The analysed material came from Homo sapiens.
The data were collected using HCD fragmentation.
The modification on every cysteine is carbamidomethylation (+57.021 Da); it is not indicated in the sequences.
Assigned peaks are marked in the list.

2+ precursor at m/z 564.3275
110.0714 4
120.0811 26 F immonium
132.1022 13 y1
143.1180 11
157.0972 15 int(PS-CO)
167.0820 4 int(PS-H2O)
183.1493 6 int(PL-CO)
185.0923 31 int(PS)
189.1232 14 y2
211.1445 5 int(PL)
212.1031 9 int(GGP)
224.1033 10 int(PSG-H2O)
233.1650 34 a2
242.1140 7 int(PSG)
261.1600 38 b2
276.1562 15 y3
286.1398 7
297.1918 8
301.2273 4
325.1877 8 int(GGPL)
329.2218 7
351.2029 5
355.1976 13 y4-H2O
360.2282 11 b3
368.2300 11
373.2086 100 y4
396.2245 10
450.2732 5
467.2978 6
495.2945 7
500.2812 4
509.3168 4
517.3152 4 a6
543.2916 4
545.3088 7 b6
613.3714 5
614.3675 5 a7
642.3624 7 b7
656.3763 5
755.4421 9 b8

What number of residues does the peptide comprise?
It contains 12 residues.

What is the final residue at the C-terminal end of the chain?
Leucine or isoleucine, L/I.

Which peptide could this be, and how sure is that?
LFVAGGPLPSGL, probability 0.99

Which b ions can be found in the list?
b2, b3, b6, b7 and b8.